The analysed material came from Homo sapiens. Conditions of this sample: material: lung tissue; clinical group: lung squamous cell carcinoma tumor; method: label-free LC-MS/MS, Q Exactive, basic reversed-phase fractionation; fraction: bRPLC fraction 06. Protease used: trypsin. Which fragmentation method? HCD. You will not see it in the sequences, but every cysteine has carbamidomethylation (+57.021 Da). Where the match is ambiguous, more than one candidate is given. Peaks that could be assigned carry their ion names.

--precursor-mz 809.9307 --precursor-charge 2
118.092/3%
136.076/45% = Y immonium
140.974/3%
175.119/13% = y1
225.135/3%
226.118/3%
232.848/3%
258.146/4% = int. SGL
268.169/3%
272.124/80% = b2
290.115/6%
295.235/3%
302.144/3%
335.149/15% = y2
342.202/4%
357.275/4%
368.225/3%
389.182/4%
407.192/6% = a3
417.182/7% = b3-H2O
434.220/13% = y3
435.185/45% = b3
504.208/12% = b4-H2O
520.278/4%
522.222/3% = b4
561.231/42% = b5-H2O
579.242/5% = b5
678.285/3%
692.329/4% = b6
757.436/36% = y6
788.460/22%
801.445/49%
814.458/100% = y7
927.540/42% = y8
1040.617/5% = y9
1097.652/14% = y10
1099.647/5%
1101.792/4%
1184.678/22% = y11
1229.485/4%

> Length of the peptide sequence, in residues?
It contains 14 residues.

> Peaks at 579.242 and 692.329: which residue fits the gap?
With a residue mass of 113.084, leucine or isoleucine (L/I) matches the gap of 113.087.

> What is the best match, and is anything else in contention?
1. (+43.01)-DLYSGLIGPLIVCR: highly likely, 90%